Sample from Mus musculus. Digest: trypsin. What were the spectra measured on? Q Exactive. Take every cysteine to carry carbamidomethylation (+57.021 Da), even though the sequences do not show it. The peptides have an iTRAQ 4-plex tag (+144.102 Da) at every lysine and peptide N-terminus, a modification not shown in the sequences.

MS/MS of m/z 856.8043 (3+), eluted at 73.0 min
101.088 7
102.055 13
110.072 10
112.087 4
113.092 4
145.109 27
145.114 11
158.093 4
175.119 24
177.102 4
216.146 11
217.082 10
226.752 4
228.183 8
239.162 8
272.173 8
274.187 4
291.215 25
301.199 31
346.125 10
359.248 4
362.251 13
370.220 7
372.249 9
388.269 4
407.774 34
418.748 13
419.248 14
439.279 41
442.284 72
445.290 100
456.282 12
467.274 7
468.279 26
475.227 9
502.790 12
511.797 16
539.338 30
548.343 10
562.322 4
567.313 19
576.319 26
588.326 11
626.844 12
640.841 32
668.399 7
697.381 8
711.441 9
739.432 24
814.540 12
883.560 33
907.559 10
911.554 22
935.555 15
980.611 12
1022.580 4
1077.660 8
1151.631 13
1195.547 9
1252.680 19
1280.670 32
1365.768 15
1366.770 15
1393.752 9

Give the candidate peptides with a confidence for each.
* ARPAQAPVSEELPPS(ph)PKPGK (confidence 99%)

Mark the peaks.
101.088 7 none
102.055 13 immonium E
110.072 10 none
112.087 4 immonium R-NH3
113.092 4 none
145.109 27 tag ion
145.114 11 none
158.093 4 none
175.119 24 none
177.102 4 none
216.146 11 b1
217.082 10 internal SE
226.752 4 none
228.183 8 none
239.162 8 none
272.173 8 none
274.187 4 y1-NH3
291.215 25 y1
301.199 31 none
346.125 10 internal SEE
359.248 4 y4(2+)
362.251 13 none
370.220 7 b6(2+)
372.249 9 b2
388.269 4 none
407.774 34 y5(2+)
418.748 13 b7(2+)
419.248 14 b7(2+) iso1
439.279 41 none
442.284 72 y6-H3PO4(2+)
445.290 100 y3
456.282 12 none
467.274 7 none
468.279 26 b8(2+)
475.227 9 none
502.790 12 b9-H2O(2+)
511.797 16 b9(2+)
539.338 30 y8-H3PO4(2+)
548.343 10 none
562.322 4 none
567.313 19 b10-H2O(2+)
576.319 26 b10(2+)
588.326 11 y8(2+)
626.844 12 none
640.841 32 b11(2+)
668.399 7 b5
697.381 8 b12(2+)
711.441 9 a6
739.432 24 b6
814.540 12 y5
883.560 33 y6-H3PO4
907.559 10 a8
911.554 22 none
935.555 15 b8
980.611 12 y7-H3PO4
1022.580 4 b9
1077.660 8 y8-H3PO4
1151.631 13 b10
1195.547 9 none
1252.680 19 a11
1280.670 32 b11
1365.768 15 a12
1366.770 15 a12 iso1
1393.752 9 b12

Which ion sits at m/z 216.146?
What appears at m/z 216.146 is b1, namely the first residue (A), charge 1+.

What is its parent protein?
WASH complex subunit 2 (Washc2, Q6PGL7), residues 374 to 393.

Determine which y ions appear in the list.
y1, y3, y4, y5 and y8.

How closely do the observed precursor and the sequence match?
The deviation from the calculated m/z of 856.8019 is +2.8 ppm.